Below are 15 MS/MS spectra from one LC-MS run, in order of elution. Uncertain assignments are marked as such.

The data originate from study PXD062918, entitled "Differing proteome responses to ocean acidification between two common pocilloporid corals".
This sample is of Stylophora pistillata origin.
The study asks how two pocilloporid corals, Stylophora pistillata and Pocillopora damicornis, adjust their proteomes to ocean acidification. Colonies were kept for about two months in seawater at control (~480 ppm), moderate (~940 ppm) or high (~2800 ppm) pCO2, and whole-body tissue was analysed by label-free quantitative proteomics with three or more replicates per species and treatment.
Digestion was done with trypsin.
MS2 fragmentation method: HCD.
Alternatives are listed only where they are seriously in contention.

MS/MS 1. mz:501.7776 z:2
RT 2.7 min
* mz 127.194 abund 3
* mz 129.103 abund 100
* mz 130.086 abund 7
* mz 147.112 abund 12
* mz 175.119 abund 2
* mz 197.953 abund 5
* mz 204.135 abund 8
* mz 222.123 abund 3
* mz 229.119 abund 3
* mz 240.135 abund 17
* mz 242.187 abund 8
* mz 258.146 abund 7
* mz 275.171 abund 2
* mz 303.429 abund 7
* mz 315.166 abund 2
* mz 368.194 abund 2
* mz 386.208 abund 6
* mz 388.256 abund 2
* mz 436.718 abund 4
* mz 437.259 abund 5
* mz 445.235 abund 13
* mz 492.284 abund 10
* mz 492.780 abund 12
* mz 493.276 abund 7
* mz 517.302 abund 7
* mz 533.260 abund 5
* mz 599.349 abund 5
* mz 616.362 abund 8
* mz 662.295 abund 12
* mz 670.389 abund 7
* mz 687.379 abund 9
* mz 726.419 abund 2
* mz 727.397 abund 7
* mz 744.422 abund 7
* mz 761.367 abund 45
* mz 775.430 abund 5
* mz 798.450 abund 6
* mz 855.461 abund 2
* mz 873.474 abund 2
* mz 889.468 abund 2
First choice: LKVEEQEK
Confidence in the match: very strong
Explained intensity: 64% | Bond coverage: 7 of 7 | Protein's organism: Stylophora pistillata | Precursor neutral mass: 1001.541 Da
Interpreted peaks:
* mz 127.194 abund 3 <?>
* mz 129.103 abund 100 <y1-H2O>
* mz 130.086 abund 7 <y1-NH3>
* mz 147.112 abund 12 <y1>
* mz 175.119 abund 2 <?>
* mz 197.953 abund 5 <?>
* mz 204.135 abund 8 <?>
* mz 222.123 abund 3 <?>
* mz 229.119 abund 3 <?>
* mz 240.135 abund 17 <?>
* mz 242.187 abund 8 <b2>
* mz 258.146 abund 7 <y2-H2O>
* mz 275.171 abund 2 <?>
* mz 303.429 abund 7 <?>
* mz 315.166 abund 2 <?>
* mz 368.194 abund 2 <?>
* mz 386.208 abund 6 <y3-H2O>
* mz 388.256 abund 2 <?>
* mz 436.718 abund 4 <y7-NH3++>
* mz 437.259 abund 5 <?>
* mz 445.235 abund 13 <y7++>
* mz 492.284 abund 10 <?>
* mz 492.780 abund 12 <p-H2O++>
* mz 493.276 abund 7 <?>
* mz 517.302 abund 7 <?>
* mz 533.260 abund 5 <y4>
* mz 599.349 abund 5 <b5>
* mz 616.362 abund 8 <?>
* mz 662.295 abund 12 <y5>
* mz 670.389 abund 7 <?>
* mz 687.379 abund 9 <?>
* mz 726.419 abund 2 <?>
* mz 727.397 abund 7 <b6>
* mz 744.422 abund 7 <?>
* mz 761.367 abund 45 <y6>
* mz 775.430 abund 5 <?>
* mz 798.450 abund 6 <?>
* mz 855.461 abund 2 <?>
* mz 873.474 abund 2 <?>
* mz 889.468 abund 2 <y7>

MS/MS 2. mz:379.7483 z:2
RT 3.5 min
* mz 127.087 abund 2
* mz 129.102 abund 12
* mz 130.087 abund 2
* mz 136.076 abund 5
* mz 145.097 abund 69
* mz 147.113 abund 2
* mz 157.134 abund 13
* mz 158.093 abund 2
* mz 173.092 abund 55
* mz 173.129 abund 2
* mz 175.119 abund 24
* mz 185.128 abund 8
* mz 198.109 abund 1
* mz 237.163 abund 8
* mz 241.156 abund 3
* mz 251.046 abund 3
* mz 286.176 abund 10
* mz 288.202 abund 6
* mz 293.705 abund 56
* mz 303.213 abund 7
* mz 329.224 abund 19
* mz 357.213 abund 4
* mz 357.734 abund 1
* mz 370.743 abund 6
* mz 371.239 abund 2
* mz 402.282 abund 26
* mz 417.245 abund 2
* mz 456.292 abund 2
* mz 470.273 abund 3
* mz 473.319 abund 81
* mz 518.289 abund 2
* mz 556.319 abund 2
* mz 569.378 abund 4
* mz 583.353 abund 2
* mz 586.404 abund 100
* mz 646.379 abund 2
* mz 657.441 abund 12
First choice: TALAVKR
Confidence in the match: strong
Explained intensity: 91% | Bond coverage: 6 of 6 | Protein's organism: Stylophora pistillata | Precursor neutral mass: 757.482 Da
Interpreted peaks:
* mz 127.087 abund 2 <?>
* mz 129.102 abund 12 <?>
* mz 130.087 abund 2 <?>
* mz 136.076 abund 5 <?>
* mz 145.097 abund 69 <a2>
* mz 147.113 abund 2 <?>
* mz 157.134 abund 13 <int. AL-CO>
* mz 158.093 abund 2 <y1-NH3>
* mz 173.092 abund 55 <b2>
* mz 173.129 abund 2 <?>
* mz 175.119 abund 24 <y1>
* mz 185.128 abund 8 <int. AL>
* mz 198.109 abund 1 <?>
* mz 237.163 abund 8 <y4++>
* mz 241.156 abund 3 <?>
* mz 251.046 abund 3 <?>
* mz 286.176 abund 10 <b3>
* mz 288.202 abund 6 <?>
* mz 293.705 abund 56 <y5++>
* mz 303.213 abund 7 <y2>
* mz 329.224 abund 19 <y6++>
* mz 357.213 abund 4 <b4>
* mz 357.734 abund 1 <?>
* mz 370.743 abund 6 <p-H2O++>
* mz 371.239 abund 2 <?>
* mz 402.282 abund 26 <y3>
* mz 417.245 abund 2 <?>
* mz 456.292 abund 2 <y4-NH3>
* mz 470.273 abund 3 <?>
* mz 473.319 abund 81 <y4>
* mz 518.289 abund 2 <?>
* mz 556.319 abund 2 <?>
* mz 569.378 abund 4 <y5-NH3>
* mz 583.353 abund 2 <?>
* mz 586.404 abund 100 <y5>
* mz 646.379 abund 2 <?>
* mz 657.441 abund 12 <y6>

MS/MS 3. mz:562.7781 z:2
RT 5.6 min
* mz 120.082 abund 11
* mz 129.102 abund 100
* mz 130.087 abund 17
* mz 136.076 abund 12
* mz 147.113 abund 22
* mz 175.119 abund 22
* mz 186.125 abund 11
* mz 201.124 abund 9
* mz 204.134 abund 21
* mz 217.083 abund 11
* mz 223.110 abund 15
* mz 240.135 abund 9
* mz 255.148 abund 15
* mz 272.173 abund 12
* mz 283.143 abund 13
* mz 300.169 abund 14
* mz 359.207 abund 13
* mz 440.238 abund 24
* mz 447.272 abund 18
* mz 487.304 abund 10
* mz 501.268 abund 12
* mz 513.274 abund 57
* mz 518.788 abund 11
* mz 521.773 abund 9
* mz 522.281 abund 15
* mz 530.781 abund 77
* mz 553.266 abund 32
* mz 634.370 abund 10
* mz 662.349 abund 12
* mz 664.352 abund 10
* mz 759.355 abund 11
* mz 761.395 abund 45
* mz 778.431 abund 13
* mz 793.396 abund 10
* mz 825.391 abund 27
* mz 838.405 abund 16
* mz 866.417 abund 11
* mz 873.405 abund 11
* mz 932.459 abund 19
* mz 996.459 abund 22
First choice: unidentified
Precursor neutral mass: 1123.542 Da

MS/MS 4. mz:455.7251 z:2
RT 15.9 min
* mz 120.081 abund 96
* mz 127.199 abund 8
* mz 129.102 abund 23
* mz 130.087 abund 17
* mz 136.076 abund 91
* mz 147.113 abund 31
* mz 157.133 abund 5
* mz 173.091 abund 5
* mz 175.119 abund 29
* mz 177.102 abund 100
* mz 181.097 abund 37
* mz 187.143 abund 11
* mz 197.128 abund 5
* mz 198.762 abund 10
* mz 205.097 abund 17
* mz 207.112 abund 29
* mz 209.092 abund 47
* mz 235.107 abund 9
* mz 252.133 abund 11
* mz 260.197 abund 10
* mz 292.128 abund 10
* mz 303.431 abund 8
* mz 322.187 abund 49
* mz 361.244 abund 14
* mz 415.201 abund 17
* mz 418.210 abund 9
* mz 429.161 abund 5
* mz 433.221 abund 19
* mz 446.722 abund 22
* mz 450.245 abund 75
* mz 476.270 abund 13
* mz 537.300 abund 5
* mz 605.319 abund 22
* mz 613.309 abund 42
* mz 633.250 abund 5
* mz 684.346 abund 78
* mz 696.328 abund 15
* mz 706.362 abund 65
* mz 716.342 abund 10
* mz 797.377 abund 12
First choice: GFTEDTIK
Confidence in the match: strong
Explained intensity: 41% | Bond coverage: 6 of 7 | Protein's organism: Stylophora pistillata | Precursor neutral mass: 909.436 Da
Interpreted peaks:
* mz 120.081 abund 96 <immonium F>
* mz 127.199 abund 8 <?>
* mz 129.102 abund 23 <y1-H2O>
* mz 130.087 abund 17 <y1-NH3>
* mz 136.076 abund 91 <?>
* mz 147.113 abund 31 <y1>
* mz 157.133 abund 5 <?>
* mz 173.091 abund 5 <?>
* mz 175.119 abund 29 <?>
* mz 177.102 abund 100 <a2>
* mz 181.097 abund 37 <?>
* mz 187.143 abund 11 <?>
* mz 197.128 abund 5 <?>
* mz 198.762 abund 10 <?>
* mz 205.097 abund 17 <b2>
* mz 207.112 abund 29 <?>
* mz 209.092 abund 47 <?>
* mz 235.107 abund 9 <?>
* mz 252.133 abund 11 <?>
* mz 260.197 abund 10 <y2>
* mz 292.128 abund 10 <?>
* mz 303.431 abund 8 <?>
* mz 322.187 abund 49 <?>
* mz 361.244 abund 14 <y3>
* mz 415.201 abund 17 <?>
* mz 418.210 abund 9 <y7-H2O++>
* mz 429.161 abund 5 <?>
* mz 433.221 abund 19 <?>
* mz 446.722 abund 22 <p-H2O++>
* mz 450.245 abund 75 <?>
* mz 476.270 abund 13 <y4>
* mz 537.300 abund 5 <?>
* mz 605.319 abund 22 <y5>
* mz 613.309 abund 42 <?>
* mz 633.250 abund 5 <b6-H2O>
* mz 684.346 abund 78 <?>
* mz 696.328 abund 15 <?>
* mz 706.362 abund 65 <y6>
* mz 716.342 abund 10 <?>
* mz 797.377 abund 12 <?>

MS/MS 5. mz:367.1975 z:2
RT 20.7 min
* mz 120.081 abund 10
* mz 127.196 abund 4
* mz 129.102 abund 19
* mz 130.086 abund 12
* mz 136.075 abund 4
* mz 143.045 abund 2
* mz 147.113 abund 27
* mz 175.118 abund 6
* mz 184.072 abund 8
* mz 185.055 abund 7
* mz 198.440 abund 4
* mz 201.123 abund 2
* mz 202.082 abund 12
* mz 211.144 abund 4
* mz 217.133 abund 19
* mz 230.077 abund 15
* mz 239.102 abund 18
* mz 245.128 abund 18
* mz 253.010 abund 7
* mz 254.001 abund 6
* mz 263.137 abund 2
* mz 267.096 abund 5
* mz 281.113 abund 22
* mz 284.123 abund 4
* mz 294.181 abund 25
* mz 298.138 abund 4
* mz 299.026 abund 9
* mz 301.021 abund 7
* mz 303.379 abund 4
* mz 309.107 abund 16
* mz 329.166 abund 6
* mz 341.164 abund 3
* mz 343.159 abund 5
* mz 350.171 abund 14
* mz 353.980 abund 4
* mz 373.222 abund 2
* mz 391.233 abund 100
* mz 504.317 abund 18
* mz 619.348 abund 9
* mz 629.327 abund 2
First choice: unassigned
Precursor neutral mass: 732.380 Da

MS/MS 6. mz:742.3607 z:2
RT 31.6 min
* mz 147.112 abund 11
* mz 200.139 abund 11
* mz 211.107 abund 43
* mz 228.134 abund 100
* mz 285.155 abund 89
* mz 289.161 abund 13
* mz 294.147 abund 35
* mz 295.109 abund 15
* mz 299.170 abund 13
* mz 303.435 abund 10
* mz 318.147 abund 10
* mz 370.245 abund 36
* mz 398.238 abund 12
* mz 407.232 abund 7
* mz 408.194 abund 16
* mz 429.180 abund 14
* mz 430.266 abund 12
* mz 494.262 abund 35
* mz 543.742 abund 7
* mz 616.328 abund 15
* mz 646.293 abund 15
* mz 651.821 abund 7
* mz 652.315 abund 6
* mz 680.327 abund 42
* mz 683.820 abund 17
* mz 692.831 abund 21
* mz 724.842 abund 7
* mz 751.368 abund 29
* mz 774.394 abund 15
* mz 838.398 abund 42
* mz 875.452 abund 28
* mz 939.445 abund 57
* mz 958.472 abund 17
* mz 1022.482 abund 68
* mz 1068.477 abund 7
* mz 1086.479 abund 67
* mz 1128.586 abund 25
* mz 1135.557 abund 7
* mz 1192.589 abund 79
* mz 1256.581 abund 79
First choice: unassigned
Precursor neutral mass: 1482.707 Da

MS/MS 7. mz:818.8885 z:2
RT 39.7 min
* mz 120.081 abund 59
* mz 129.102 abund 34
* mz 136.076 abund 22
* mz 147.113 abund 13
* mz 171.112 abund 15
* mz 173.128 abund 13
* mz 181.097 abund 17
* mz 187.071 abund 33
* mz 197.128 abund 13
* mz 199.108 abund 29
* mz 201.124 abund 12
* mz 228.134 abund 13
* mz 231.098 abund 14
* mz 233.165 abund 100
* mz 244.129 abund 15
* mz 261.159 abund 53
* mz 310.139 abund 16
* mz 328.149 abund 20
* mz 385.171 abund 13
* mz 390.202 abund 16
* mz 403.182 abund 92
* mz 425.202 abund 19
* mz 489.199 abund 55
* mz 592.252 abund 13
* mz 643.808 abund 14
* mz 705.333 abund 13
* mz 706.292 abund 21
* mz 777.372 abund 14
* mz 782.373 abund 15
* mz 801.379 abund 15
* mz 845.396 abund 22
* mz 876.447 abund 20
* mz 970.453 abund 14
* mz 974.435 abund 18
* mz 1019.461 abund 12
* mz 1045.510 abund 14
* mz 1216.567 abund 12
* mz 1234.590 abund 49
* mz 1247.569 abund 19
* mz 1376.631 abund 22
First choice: no reliable match
Precursor neutral mass: 1635.762 Da

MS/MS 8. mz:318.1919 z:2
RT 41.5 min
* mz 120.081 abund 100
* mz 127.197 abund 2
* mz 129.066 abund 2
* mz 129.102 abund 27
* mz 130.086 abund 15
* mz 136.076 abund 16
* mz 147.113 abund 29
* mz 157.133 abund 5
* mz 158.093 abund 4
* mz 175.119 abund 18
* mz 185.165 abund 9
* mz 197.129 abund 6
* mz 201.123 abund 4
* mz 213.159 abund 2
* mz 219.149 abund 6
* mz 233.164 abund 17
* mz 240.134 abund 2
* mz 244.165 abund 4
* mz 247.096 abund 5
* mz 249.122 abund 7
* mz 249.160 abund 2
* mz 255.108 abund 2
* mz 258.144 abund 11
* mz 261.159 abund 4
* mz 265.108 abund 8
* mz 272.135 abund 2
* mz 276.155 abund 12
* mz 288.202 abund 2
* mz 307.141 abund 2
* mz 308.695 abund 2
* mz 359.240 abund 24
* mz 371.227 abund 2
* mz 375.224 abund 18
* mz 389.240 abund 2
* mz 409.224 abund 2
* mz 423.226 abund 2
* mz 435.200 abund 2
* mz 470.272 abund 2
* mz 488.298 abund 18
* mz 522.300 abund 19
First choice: no peptide assigned
Precursor neutral mass: 634.369 Da

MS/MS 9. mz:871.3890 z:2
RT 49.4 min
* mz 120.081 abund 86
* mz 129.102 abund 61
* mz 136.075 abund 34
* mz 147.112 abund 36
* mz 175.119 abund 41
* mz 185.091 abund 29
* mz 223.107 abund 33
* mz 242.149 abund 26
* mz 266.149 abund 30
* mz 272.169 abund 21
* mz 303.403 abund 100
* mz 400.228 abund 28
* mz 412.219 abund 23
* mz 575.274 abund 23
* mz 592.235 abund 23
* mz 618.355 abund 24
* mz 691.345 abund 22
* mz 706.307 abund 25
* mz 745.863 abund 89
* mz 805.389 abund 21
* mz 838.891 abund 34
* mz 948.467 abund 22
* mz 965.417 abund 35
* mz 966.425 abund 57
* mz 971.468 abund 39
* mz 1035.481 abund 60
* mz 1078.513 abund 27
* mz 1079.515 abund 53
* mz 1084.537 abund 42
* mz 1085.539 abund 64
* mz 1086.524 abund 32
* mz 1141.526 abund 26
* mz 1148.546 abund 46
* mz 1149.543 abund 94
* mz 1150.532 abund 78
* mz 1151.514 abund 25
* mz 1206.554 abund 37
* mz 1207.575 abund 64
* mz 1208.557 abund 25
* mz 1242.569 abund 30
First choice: no reliable match
Precursor neutral mass: 1740.763 Da

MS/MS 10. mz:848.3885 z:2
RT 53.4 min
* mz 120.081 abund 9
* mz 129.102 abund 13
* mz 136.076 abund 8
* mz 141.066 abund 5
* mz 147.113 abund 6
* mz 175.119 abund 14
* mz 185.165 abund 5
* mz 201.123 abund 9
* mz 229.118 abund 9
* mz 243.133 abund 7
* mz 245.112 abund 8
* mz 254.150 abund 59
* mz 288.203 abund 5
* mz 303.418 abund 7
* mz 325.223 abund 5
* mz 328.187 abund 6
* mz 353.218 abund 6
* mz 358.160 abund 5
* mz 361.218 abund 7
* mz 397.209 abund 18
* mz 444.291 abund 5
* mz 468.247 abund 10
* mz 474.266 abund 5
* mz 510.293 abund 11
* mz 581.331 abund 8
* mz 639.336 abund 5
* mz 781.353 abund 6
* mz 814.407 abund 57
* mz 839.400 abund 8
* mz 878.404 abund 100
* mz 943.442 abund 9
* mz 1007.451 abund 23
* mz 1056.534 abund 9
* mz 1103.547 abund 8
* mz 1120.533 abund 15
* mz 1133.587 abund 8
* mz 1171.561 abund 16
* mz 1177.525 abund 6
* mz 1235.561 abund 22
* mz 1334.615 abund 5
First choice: none found
Precursor neutral mass: 1694.762 Da

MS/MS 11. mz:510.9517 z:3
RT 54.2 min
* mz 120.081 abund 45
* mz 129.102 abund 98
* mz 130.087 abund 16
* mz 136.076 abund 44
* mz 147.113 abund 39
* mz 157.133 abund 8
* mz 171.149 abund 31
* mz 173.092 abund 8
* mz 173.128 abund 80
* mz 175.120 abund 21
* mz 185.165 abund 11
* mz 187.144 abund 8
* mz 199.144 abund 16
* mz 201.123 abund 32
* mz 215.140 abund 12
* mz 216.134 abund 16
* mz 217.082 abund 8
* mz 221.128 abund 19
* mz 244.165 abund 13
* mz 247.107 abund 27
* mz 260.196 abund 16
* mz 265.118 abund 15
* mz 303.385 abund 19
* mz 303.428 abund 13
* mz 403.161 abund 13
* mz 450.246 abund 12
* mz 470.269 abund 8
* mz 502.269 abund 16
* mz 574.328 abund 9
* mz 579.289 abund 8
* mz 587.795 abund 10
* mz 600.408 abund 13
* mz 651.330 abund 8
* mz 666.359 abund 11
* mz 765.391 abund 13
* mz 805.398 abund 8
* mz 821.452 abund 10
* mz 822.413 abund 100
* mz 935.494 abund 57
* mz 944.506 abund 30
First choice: unknown
Precursor neutral mass: 1529.833 Da

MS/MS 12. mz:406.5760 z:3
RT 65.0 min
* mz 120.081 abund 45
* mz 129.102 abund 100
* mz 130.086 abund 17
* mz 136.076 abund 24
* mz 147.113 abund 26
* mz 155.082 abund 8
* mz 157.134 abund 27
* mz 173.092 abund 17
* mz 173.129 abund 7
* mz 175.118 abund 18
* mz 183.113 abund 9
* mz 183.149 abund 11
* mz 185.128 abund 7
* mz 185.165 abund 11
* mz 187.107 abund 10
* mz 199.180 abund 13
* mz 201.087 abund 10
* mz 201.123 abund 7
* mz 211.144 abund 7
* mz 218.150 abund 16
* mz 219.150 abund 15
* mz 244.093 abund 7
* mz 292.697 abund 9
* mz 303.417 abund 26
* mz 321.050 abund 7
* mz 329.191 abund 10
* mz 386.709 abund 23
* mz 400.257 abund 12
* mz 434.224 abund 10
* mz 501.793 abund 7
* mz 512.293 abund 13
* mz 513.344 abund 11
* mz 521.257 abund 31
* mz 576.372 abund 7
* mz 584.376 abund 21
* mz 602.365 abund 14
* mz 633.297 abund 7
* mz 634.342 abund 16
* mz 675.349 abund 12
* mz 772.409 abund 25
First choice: KTGILALSSEAK
Confidence in the match: very strong
Explained intensity: 41% | Bond coverage: 7 of 11 | Protein's organism: Stylophora pistillata | Precursor neutral mass: 1216.706 Da
Interpreted peaks:
* mz 120.081 abund 45 <?>
* mz 129.102 abund 100 <y1-H2O>
* mz 130.086 abund 17 <y1-NH3>
* mz 136.076 abund 24 <?>
* mz 147.113 abund 26 <y1>
* mz 155.082 abund 8 <?>
* mz 157.134 abund 27 <?>
* mz 173.092 abund 17 <?>
* mz 173.129 abund 7 <?>
* mz 175.118 abund 18 <?>
* mz 183.113 abund 9 <?>
* mz 183.149 abund 11 <?>
* mz 185.128 abund 7 <?>
* mz 185.165 abund 11 <?>
* mz 187.107 abund 10 <?>
* mz 199.180 abund 13 <?>
* mz 201.087 abund 10 <?>
* mz 201.123 abund 7 <y2-NH3>
* mz 211.144 abund 7 <?>
* mz 218.150 abund 16 <y2>
* mz 219.150 abund 15 <?>
* mz 244.093 abund 7 <?>
* mz 292.697 abund 9 <b6++>
* mz 303.417 abund 26 <?>
* mz 321.050 abund 7 <?>
* mz 329.191 abund 10 <?>
* mz 386.709 abund 23 <?>
* mz 400.257 abund 12 <b4>
* mz 434.224 abund 10 <y4>
* mz 501.793 abund 7 <?>
* mz 512.293 abund 13 <?>
* mz 513.344 abund 11 <b5>
* mz 521.257 abund 31 <y5>
* mz 576.372 abund 7 <?>
* mz 584.376 abund 21 <b6>
* mz 602.365 abund 14 <?>
* mz 633.297 abund 7 <?>
* mz 634.342 abund 16 <y6>
* mz 675.349 abund 12 <?>
* mz 772.409 abund 25 <?>

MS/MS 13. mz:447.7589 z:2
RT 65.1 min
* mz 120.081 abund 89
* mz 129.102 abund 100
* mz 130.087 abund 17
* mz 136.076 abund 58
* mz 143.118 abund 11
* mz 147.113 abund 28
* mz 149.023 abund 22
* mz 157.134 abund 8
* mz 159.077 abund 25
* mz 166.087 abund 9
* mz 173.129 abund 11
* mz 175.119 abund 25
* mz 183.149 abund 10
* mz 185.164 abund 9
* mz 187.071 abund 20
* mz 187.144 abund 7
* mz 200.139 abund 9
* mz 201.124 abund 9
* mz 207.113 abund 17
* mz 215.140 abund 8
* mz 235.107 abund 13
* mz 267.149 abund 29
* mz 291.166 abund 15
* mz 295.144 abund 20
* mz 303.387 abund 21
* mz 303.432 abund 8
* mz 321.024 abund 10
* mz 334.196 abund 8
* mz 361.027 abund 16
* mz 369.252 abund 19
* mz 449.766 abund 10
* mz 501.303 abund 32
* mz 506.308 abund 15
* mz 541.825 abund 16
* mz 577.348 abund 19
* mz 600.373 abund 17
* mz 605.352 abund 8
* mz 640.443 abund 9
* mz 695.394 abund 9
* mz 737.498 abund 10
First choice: FFVPLSGK
Confidence in the match: moderate
Precursor neutral mass: 893.503 Da
Interpreted peaks:
* mz 120.081 abund 89 <immonium F>
* mz 129.102 abund 100 <y1-H2O>
* mz 130.087 abund 17 <y1-NH3>
* mz 136.076 abund 58 <?>
* mz 143.118 abund 11 <?>
* mz 147.113 abund 28 <y1>
* mz 149.023 abund 22 <?>
* mz 157.134 abund 8 <?>
* mz 159.077 abund 25 <?>
* mz 166.087 abund 9 <?>
* mz 173.129 abund 11 <?>
* mz 175.119 abund 25 <?>
* mz 183.149 abund 10 <?>
* mz 185.164 abund 9 <?>
* mz 187.071 abund 20 <?>
* mz 187.144 abund 7 <?>
* mz 200.139 abund 9 <?>
* mz 201.124 abund 9 <?>
* mz 207.113 abund 17 <?>
* mz 215.140 abund 8 <?>
* mz 235.107 abund 13 <?>
* mz 267.149 abund 29 <a2>
* mz 291.166 abund 15 <y3>
* mz 295.144 abund 20 <b2>
* mz 303.387 abund 21 <?>
* mz 303.432 abund 8 <?>
* mz 321.024 abund 10 <?>
* mz 334.196 abund 8 <?>
* mz 361.027 abund 16 <?>
* mz 369.252 abund 19 <?>
* mz 449.766 abund 10 <?>
* mz 501.303 abund 32 <y5>
* mz 506.308 abund 15 <?>
* mz 541.825 abund 16 <?>
* mz 577.348 abund 19 <?>
* mz 600.373 abund 17 <y6>
* mz 605.352 abund 8 <?>
* mz 640.443 abund 9 <?>
* mz 695.394 abund 9 <?>
* mz 737.498 abund 10 <?>

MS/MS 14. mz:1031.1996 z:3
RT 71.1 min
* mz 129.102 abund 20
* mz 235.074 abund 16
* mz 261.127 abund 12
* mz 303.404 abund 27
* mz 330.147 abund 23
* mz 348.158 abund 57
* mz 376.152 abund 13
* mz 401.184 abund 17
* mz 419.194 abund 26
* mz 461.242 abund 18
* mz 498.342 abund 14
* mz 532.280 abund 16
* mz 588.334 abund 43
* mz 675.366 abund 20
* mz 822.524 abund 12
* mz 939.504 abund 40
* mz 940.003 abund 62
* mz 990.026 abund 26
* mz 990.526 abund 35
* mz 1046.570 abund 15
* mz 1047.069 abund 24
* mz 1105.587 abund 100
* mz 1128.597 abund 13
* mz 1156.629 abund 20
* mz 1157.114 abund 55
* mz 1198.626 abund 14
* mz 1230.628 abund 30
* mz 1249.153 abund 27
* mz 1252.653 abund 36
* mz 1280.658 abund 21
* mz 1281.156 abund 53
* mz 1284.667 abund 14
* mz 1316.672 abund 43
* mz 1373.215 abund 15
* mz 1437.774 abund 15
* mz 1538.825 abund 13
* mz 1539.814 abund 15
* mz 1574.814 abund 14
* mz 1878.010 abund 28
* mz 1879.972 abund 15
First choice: no confident match
Precursor neutral mass: 3090.577 Da

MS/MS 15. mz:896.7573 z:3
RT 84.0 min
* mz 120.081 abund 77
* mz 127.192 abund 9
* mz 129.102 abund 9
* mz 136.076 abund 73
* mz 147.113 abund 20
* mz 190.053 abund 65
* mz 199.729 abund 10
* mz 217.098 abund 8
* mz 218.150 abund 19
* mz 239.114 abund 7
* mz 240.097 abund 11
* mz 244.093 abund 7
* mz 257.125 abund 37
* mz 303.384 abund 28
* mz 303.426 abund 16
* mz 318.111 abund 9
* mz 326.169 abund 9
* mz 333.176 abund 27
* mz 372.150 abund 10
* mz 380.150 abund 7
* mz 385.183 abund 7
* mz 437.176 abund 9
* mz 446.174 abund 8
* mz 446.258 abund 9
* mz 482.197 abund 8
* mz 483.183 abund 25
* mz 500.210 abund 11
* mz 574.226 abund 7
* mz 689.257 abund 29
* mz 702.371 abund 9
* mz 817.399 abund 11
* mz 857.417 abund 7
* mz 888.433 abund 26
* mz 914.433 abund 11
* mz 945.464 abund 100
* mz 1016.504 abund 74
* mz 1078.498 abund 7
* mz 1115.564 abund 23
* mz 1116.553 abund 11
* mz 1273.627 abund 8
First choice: no confident match
Precursor neutral mass: 2687.250 Da